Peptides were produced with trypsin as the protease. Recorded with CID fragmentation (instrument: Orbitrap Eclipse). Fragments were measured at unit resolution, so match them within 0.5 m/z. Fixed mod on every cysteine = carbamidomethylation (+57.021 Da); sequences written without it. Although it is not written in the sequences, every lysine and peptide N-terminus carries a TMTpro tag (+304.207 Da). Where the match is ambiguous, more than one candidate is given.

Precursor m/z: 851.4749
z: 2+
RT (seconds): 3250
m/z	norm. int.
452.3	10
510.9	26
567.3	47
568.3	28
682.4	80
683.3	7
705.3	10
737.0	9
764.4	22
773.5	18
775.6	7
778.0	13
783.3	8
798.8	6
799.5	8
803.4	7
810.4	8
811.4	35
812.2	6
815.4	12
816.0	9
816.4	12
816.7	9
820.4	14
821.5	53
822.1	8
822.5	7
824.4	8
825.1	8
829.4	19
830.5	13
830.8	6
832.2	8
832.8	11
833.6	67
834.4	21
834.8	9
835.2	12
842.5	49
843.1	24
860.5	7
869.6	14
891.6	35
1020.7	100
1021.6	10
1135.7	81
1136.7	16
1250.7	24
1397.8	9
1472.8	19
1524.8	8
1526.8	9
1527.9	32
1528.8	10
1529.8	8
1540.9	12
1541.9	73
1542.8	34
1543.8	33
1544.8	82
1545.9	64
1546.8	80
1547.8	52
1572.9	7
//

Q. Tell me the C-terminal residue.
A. Arginine, symbol R.

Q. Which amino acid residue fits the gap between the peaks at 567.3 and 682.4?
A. Gap: 115.1 | Match: aspartate (D) | Residue mass: 115.0

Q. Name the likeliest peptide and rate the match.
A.
  FDDEGNKIR	0.99

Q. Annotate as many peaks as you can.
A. 452.3 is b1; 510.9 is y6++; 567.3 is b2; 682.4 is b3; 683.3 is b3 13C; 811.4 is b4; 812.2 is b4 13C; 842.5 is precursor-H2O++; 891.6 is y5; 1020.7 is y6; 1021.6 is y6 13C; 1135.7 is y7; 1136.7 is y7 13C; 1250.7 is y8; 1397.8 is b7-NH3; 1527.9 is b8; 1528.8 is b8 13C

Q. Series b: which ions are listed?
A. b1, b2, b3, b4 and b8.

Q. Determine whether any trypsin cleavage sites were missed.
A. Yes; the enzyme missed 1, after K7.

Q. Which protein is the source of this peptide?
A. Large ribosomal subunit protein uL24 (rplX, A0A291QEB9), residues 90 to 98.

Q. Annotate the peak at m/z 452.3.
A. The m/z 452.3 peak is b1, meaning the first residue (F), charge 1+.